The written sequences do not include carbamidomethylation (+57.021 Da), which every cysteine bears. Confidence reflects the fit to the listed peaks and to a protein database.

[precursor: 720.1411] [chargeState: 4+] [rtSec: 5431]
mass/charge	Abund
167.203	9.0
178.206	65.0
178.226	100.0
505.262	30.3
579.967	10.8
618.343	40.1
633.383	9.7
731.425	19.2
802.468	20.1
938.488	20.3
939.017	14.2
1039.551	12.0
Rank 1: NLVAHGQAFSK[GG]PILDLGAEALIMQAR - about even
Ion assignments:
505.26,y4
618.34,y5
731.43,y6
802.47,y7
938.49,b9

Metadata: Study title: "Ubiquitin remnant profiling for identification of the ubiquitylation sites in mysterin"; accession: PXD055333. Origin (species): Homo sapiens. The sample: strain: HEK293T; material: cells; genotype: mysterin RING finger and ATPase mutant (H4014N/K2426A/K2775A) overexpression; extract: K-ε-GG ubiquitin remnant peptide enrichment. Digestion protease: trypsin. The instrument was Orbitrap Fusion Lumos, and the fragmentation method was HCD.